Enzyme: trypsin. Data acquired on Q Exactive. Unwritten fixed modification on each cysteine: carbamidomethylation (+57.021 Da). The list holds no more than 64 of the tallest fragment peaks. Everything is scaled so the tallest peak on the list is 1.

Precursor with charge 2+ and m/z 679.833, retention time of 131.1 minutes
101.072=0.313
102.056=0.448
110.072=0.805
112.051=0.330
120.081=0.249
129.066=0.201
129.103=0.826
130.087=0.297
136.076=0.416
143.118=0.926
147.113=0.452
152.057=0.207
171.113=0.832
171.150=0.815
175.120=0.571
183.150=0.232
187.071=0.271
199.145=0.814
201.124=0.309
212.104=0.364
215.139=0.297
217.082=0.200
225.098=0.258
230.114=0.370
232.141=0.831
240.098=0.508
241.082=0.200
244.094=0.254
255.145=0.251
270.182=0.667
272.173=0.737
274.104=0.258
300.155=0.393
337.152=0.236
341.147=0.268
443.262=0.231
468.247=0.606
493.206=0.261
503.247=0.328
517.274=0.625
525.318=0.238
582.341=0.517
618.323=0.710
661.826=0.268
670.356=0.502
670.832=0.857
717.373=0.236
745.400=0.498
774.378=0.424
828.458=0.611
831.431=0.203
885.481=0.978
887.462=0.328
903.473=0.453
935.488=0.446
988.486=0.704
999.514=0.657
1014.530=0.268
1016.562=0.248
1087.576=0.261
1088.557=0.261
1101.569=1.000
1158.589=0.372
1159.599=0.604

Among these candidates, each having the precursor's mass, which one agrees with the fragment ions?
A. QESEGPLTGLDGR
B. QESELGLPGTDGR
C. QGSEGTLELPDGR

Option A.

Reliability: very strong, 99%
Assigned peaks:
- 175.12: y(1)
- 232.14: y(2)
- 517.27: y(5)
- 618.32: y(6)
- 828.46: y(8)
- 885.48: y(9)
- 1014.53: y(10)
- 240.10: b(2)-H2O
- 241.08: b(2)-NH3
- 101.07: a(1)
- 230.11: a(2)
- 670.83: precursor-H2O²⁺
- 274.10: internal SEG
- 102.06: imm. E
Further peaks fit a co-eluting peptide: VVAVNEYGPGVPR, 2+, precursor 678.87. Ions: b(2) 199.15, b(3) 270.18, y(2) 272.17, y(5) 525.32, y(6) 582.34, y(7) 745.40, y(9) 988.49, y(11) 1158.59